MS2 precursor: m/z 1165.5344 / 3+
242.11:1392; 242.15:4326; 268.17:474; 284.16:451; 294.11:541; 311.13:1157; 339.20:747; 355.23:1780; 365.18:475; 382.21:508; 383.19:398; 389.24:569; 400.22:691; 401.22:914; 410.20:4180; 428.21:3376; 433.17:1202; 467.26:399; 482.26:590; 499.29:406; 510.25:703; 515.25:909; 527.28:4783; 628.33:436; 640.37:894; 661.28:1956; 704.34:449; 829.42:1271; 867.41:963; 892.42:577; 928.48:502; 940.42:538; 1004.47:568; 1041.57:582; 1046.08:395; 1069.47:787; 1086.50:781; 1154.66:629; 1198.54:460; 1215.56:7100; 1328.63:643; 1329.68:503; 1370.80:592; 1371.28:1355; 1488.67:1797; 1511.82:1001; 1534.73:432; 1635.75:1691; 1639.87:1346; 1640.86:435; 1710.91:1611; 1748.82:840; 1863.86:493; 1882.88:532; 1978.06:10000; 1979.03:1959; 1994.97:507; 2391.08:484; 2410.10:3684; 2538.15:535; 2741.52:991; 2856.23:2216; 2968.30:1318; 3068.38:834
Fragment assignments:
  242.11 b2
  284.16 internal PSV
  311.13 b3-18
  389.24 y3
  400.22 a4
  410.20 b4-18
  428.21 b4
  433.17 internal PGYD
  499.29 a5
  527.28 b5
  640.37 b6
  661.28 internal PGYDLD
  704.34 y6
  867.41 y7
  1004.47 y8
  1086.50 b10
  1198.54 y10-17
  1215.56 y10
  1328.63 y11
  1488.67 y12
  1635.75 y13
  1748.82 y14
  1863.86 y15
  2391.08 y20-18
  2538.15 y21
  2968.30 y25
First choice: (cam)-SPSVVISDDEPGYDLDLFC(cam)IPNHYAEDLEK
Estimated probability: 65%
Runners-up: nothing close

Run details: The sample was taken from Mus musculus. The sample: strain: NOD; material: pancreatic islets. Digestion enzyme: trypsin. The instrument in this experiment was timsTOF. The peak lists were processed by MaxQuant, which moves fragments of known charge to their 1+ m/z.